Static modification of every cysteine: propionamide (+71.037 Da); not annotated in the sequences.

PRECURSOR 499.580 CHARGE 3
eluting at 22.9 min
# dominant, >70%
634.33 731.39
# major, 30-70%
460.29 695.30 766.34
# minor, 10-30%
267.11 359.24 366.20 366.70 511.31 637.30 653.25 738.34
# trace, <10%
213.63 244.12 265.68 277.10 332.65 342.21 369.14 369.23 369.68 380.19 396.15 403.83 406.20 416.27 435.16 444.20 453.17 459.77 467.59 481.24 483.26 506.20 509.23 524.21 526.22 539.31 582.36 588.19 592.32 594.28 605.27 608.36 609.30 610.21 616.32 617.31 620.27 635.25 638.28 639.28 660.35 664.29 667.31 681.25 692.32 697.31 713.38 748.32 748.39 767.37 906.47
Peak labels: 359.24 is y3, 460.29 is y4, 634.33 is y5, 731.39 is y6, 366.20 is y6++, 692.32 is y12++, 380.19 is b3, 509.23 is b4, 638.28 is b5, 695.30 is b6, 766.34 is b7, 605.27 is b11++, 616.32 is y5-H2O, 617.31 is y5-NH3, 713.38 is y6-H2O, 620.27 is b5-H2O, 748.32 is b7-H2O, 481.24 is a4, 667.31 is a6, 738.34 is a7, 267.11 is int. EH, 396.15 is int. EHE, 453.17 is int. HEEG
Interpretation: LEHEEGAPCTAIR
Confidence in the match: very high, 99%
Not ruled out: none close
Mods: only the fixed ones
Molecular formula: C62H101N19O22S
Intensity explained: 70%
Bond coverage: 10 of 12
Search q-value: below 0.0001
Order not fixed by the main ion series: E2-H3, I12-R13

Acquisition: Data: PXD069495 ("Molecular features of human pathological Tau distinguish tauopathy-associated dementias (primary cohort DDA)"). The biological material was derived from Homo sapiens. Experimental condition: material: cerebral cortex; clinical group: Alzheimer disease; extract: sarkosyl-insoluble fraction. The proteins underwent trypsin digestion. MS instrument: timsTOF Pro.